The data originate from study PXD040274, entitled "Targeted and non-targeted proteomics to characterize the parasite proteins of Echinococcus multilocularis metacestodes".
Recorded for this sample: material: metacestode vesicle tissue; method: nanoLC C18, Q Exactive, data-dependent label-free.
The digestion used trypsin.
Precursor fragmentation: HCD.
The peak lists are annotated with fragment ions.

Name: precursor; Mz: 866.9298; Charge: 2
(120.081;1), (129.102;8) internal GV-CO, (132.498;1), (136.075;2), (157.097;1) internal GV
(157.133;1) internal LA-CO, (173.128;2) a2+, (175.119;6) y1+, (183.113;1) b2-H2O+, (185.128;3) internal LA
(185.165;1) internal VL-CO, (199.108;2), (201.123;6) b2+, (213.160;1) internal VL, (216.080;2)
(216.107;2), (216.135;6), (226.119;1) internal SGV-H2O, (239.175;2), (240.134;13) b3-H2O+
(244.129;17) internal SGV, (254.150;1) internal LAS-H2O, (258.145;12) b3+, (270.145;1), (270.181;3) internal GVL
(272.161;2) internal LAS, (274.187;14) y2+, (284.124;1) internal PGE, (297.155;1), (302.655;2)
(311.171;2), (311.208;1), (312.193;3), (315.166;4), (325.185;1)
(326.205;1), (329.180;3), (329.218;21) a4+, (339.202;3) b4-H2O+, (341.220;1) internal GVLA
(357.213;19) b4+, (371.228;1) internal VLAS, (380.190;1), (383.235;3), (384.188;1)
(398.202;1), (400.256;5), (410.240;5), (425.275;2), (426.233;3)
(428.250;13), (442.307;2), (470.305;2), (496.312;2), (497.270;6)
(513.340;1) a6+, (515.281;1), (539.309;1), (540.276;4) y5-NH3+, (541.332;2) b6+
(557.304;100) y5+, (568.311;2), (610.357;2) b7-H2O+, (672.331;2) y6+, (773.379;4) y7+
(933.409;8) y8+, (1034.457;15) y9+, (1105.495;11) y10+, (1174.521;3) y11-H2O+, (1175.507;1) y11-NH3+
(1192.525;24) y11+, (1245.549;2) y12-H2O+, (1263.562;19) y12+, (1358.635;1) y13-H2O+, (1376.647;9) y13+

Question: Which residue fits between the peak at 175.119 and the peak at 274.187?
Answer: The spacing of 99.068 matches valine (V), whose residue mass is 99.068.

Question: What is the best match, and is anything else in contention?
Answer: ISGVLASATC(cam)TDPGEVR
Assignment confidence: very high

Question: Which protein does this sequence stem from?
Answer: Biotin protein ligase (EmuJ_000518400, A0A077RG44), residues 389 to 405.

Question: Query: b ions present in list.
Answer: b2, b3, b4 and b6.

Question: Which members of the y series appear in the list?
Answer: y1, y2, y5, y6, y7, y8, y9, y10, y11, y12 and y13.